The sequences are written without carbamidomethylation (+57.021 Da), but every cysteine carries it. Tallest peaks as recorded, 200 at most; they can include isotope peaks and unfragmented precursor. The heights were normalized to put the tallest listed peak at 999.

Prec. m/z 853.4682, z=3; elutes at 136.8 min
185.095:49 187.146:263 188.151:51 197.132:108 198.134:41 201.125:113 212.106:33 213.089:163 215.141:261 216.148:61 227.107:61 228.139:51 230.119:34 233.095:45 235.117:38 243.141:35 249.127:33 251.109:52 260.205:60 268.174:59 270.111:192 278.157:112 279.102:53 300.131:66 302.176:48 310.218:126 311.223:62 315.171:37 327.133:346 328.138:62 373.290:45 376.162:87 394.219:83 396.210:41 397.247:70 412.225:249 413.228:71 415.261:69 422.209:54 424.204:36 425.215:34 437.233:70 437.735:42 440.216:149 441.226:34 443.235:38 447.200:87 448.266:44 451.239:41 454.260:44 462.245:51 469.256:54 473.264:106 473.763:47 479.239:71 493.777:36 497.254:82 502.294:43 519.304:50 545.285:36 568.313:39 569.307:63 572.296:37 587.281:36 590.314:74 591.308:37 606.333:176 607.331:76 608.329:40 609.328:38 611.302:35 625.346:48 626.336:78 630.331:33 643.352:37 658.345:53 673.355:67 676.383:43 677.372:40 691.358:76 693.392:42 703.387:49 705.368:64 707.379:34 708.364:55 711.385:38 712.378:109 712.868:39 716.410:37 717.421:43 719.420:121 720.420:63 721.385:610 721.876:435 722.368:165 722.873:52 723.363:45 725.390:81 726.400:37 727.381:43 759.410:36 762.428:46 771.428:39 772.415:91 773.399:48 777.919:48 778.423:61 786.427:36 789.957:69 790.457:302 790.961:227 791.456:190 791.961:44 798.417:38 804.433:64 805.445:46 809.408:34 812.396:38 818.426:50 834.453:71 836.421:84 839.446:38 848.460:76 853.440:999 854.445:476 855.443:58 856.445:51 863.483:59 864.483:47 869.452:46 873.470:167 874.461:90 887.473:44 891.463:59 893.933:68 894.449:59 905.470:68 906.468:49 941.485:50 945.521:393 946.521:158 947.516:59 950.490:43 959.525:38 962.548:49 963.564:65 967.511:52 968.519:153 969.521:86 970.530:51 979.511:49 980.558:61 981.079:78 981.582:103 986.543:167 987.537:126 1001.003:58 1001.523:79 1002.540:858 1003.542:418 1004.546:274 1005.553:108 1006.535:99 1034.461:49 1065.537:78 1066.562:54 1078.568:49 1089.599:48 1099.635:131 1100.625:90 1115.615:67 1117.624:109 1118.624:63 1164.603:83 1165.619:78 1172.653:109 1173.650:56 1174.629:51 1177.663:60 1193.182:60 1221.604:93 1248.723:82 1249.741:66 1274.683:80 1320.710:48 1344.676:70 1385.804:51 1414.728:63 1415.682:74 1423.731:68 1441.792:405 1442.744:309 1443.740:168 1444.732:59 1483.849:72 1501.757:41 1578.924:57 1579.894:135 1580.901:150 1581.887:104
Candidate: FTGGVQTVTLIPGDGIGPEISAAVMK (90%)
Modifications: none; Backbone bonds with an ion: 17 of 25; Protein match: Isocitrate dehydrogenase [NAD] subunit alpha, mitochondrial (IDH3A, P50213); Protein's organism: Homo sapiens; Precursor neutral mass: 2557.383 Da; Specificity: one end was not made by the enzyme
Peak assignments: 278.16 y2, 448.27 y4, 519.30 y5, 606.33 y6, 719.42 y7, 848.46 y8, 945.52 y9, 473.26 y9(2+), 1002.54 y10, 1115.62 y11, 1172.65 y12, 1344.68 y14, 721.39 y15(2+), 777.92 y16(2+), 834.45 y17(2+), 249.13 b2, 462.25 b5, 691.36 b7, 891.46 b9, 1117.62 b11, 1423.73 y15-H2O, 712.38 y15-H2O(2+), 712.87 y15-NH3(2+), 1089.60 y22-H2O(2+), 572.30 b6-H2O, 772.42 b8-H2O, 773.40 b8-NH3, 873.47 b9-H2O, 986.54 b10-H2O, 1099.64 b11-H2O, 228.14 internal-GIG, 270.11 internal-PGD, 302.18 internal-TVT, 315.17 internal-TGGV, 327.13 internal-PGDG, 415.26 internal-TVTL, 440.22 internal-PGDGI, 328.14 internal-PGDG M+1, 473.76 y9(2+) M+1, 607.33 y6 M+1, 608.33 y6 M+2, 720.42 y7 M+1, 778.42 y16(2+) M+1, 946.52 y9 M+1, 1003.54 y10 M+1, 1004.55 y10 M+2, 1005.55 y10 M+3, 1118.62 b11 M+1, 1173.65 y12 M+1

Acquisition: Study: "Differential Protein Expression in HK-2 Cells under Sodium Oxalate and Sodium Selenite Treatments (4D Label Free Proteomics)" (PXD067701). Organism: Homo sapiens. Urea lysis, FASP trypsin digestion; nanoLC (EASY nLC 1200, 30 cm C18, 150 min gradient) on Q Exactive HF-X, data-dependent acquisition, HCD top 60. The sample: strain: HK-2; material: cells; treatment: sodium oxalate. Digest: trypsin. Fragmented by HCD.